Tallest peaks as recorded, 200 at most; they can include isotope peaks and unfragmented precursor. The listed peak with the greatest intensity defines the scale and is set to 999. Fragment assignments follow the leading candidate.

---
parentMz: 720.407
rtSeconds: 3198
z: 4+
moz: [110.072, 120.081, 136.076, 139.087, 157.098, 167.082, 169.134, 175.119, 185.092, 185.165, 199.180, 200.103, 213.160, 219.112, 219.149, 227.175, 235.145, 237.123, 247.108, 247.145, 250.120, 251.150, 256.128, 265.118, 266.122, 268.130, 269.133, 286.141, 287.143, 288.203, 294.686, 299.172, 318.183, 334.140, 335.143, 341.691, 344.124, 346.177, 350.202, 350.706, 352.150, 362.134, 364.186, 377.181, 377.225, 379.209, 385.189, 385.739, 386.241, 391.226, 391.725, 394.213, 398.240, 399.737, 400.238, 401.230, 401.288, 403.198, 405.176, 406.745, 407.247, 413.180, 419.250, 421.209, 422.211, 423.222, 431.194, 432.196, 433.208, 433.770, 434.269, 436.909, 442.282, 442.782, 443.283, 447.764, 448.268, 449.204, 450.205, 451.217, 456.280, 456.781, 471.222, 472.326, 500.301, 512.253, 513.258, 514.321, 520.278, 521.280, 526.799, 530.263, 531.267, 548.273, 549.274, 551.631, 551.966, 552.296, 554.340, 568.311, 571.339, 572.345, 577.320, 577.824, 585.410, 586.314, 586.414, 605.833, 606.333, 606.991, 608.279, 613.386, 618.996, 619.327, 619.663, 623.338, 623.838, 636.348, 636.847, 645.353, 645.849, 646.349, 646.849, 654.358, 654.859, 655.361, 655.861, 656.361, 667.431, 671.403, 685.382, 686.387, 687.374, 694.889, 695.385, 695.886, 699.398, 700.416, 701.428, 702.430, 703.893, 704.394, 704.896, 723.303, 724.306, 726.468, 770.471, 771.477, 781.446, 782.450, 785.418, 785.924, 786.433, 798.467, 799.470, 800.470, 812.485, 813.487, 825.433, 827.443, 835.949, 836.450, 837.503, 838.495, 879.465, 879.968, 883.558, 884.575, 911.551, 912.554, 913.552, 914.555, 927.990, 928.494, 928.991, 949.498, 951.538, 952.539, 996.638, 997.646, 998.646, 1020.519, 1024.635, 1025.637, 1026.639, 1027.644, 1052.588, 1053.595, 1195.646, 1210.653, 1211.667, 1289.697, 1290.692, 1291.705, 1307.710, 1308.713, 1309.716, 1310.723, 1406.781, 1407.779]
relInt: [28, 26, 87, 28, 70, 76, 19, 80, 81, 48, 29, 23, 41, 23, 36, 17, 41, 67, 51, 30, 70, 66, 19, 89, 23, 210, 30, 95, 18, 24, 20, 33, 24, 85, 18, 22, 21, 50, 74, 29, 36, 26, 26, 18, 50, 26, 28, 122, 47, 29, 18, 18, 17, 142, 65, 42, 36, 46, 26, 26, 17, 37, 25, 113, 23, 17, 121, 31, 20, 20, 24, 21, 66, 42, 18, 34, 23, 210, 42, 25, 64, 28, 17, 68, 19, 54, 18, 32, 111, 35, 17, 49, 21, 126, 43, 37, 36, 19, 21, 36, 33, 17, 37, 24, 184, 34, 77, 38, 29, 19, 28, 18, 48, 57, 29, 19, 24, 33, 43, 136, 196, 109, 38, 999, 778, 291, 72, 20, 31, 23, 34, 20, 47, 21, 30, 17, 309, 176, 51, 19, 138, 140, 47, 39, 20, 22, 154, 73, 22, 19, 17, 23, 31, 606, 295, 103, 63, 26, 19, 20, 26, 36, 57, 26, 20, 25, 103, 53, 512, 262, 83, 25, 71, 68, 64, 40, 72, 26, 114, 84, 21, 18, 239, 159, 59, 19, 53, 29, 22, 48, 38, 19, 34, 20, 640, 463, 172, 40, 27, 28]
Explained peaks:
m/z 175.119: y1+ +R
m/z 288.203: y2+ +L
m/z 401.288: y3+ +L
m/z 472.326: y4+ +A
m/z 585.410: y5+ +I
m/z 837.503: y7+ +HD
m/z 419.250: y7++
m/z 951.538: y8+ +N
m/z 1052.588: y9+ +T
m/z 526.799: y9++
m/z 577.320: y10++ +T
m/z 1210.653: y11+ +G
m/z 605.833: y11++
m/z 1307.710: y12+ +P
m/z 654.358: y12++
m/z 1406.781: y13+ +V
m/z 703.893: y13++
m/z 785.418: y14++ +Y
m/z 835.949: y15++ +T
m/z 879.465: y16++ +S
m/z 927.990: y17++ +P
m/z 618.996: y17+++
m/z 401.230: b3+ +SR(cit)R
m/z 500.301: b4+ +V
m/z 571.339: b5+ +A
m/z 699.398: b6+ +Q
m/z 350.202: b6++
m/z 798.467: b7+ +V
m/z 399.737: b7++
m/z 911.551: b8+ +I
m/z 456.280: b8++
m/z 1024.635: b9+ +I
m/z 568.311: y10-H2O++
m/z 1289.697: y12-H2O+
m/z 1290.692: y12-NH3+
m/z 645.353: y12-H2O++
m/z 645.849: y12-NH3++
m/z 694.889: y13-H2O++
m/z 695.385: y13-NH3++
m/z 827.443: y15-NH3++
m/z 341.691: b6-NH3++
m/z 391.226: b7-NH3++
m/z 447.764: b8-NH3++
m/z 770.471: a7+
m/z 996.638: a9+
m/z 157.098: internal PS-CO
m/z 167.082: internal PS-H2O
m/z 185.092: internal PS
m/z 185.165: internal VI-CO
m/z 199.180: internal II-CO
m/z 200.103: internal AQ
m/z 213.160: internal VI
m/z 227.175: internal II
m/z 237.123: internal TY-CO
m/z 247.108: internal TY-H2O
m/z 256.128: internal PGT
m/z 265.118: internal TY
m/z 268.130: internal PST-H2O
m/z 286.141: internal PST
m/z 299.172: internal VAQ
m/z 334.140: internal STY-H2O
m/z 346.177: internal TYV-H2O
m/z 352.150: internal STY
m/z 364.186: internal TYV
m/z 398.240: internal VAQV
m/z 449.204: internal PSTY
m/z 451.217: internal STYV
m/z 471.222: internal PGTTN
m/z 548.273: internal PSTYV
m/z 608.279: internal PGTTNH
m/z 110.072: H immonium
m/z 136.076: Y immonium
m/z 266.122: internal TY isotope
m/z 269.133: internal PST-H2O isotope
m/z 287.143: internal PST isotope
m/z 335.143: internal STY-H2O isotope
m/z 350.706: b6++ isotope
m/z 391.725: b7-NH3++ isotope
m/z 400.238: b7++ isotope
m/z 448.268: b8-NH3++ isotope
m/z 450.205: internal PSTY isotope
m/z 456.781: b8++ isotope
m/z 549.274: internal PSTYV isotope
m/z 572.345: b5+ isotope
m/z 577.824: y10++ isotope
m/z 586.414: y5+ isotope
m/z 606.333: y11++ isotope
m/z 619.327: y17+++ isotope
m/z 619.663: y17+++ 2nd isotope
m/z 646.349: y12-NH3++ isotope
m/z 646.849: y12-NH3++ 2nd isotope
m/z 654.859: y12++ isotope
m/z 655.361: y12++ 2nd isotope
m/z 655.861: y12++ 3rd isotope
m/z 695.886: y13-NH3++ isotope
m/z 704.394: y13++ isotope
m/z 704.896: y13++ 2nd isotope
m/z 771.477: a7+ isotope
m/z 785.924: y14++ isotope
m/z 786.433: y14++ 2nd isotope
m/z 799.470: b7+ isotope
m/z 800.470: b7+ 2nd isotope
m/z 836.450: y15++ isotope
m/z 879.968: y16++ isotope
m/z 912.554: b8+ isotope
m/z 913.552: b8+ 2nd isotope
m/z 914.555: b8+ 3rd isotope
m/z 928.494: y17++ isotope
m/z 928.991: y17++ 2nd isotope
m/z 952.539: y8+ isotope
m/z 997.646: a9+ isotope
m/z 998.646: a9+ 2nd isotope
m/z 1025.637: b9+ isotope
m/z 1026.639: b9+ 2nd isotope
m/z 1027.644: b9+ 3rd isotope
m/z 1053.595: y9+ isotope
m/z 1211.667: y11+ isotope
m/z 1291.705: y12-NH3+ isotope
m/z 1308.713: y12+ isotope
m/z 1309.716: y12+ 2nd isotope
m/z 1310.723: y12+ 3rd isotope
m/z 1407.779: y13+ isotope
Sequence: SR(cit)RVAQVIIPSTYVPGTTNHDIALLR (low, 55%); SRR(cit)VAQVIIPSTYVPGTTNHDIALLR (very low, 35%); SRRVAQ(deam)VIIPSTYVPGTTNHDIALLR (very low, 5%)
Same sequence; the site is what is uncertain.
Protein match: Coagulation factor VII (F7, P08709); Taxon: Homo sapiens; Precursor neutral mass: 2877.599 Da

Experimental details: The origin of the sample is Homo sapiens. Fragmentation method: HCD.